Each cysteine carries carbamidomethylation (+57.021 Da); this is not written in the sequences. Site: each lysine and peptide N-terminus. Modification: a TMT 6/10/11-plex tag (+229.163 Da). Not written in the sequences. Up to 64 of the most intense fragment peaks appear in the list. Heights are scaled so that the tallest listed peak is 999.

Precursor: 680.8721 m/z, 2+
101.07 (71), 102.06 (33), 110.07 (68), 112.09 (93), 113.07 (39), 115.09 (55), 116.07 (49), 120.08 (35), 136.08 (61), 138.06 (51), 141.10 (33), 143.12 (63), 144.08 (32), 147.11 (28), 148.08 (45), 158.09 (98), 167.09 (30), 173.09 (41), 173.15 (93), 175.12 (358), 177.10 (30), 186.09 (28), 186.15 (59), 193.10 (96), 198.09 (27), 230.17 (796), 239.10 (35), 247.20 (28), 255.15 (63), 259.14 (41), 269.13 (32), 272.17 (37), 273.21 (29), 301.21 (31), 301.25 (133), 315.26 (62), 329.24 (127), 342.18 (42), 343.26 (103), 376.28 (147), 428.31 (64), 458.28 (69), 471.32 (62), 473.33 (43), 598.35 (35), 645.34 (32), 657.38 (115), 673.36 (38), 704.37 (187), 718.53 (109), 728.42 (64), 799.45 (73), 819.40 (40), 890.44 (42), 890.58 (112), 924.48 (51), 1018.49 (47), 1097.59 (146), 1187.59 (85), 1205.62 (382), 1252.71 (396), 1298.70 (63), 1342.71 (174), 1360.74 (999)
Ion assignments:
m/z 175.12: y1+
m/z 704.37: y7+
m/z 819.40: y8+
m/z 890.44: y9+
m/z 1018.49: y10+
m/z 343.26: b1+
m/z 471.32: b2+
m/z 657.38: b4+
m/z 728.42: b5+
m/z 799.45: b6+
m/z 158.09: y1-NH3+
m/z 259.14: y2-NH3+
m/z 315.26: a1+
m/z 1360.74: precursor+
m/z 101.07: imm Q
m/z 112.09: imm R-NH3
m/z 230.17: cleaved tag
Suggested sequence: LQADAAQSATR
Probability correct: 99%
Molecular formula: C53[13C]4H98N17[15N]O20; Monoisotopic mass: 1359.7309 Da; Bond coverage: 7 of 10; Protein match: dITP/XTP pyrophosphatase (rdgB, Q0KD28); Location: 195-205; Taxon: Cupriavidus necator; Observed mass: 1359.730 Da; Residues whose order the peaks leave open: Q7-T10

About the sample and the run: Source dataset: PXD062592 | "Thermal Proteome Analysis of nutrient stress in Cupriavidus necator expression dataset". Sample organism: Cupriavidus necator H16. Proteins were proteolysed with trypsin. Instrument = Q Exactive. Processing: isotope clusters collapsed and converted to charge 1; other peaks left as measured.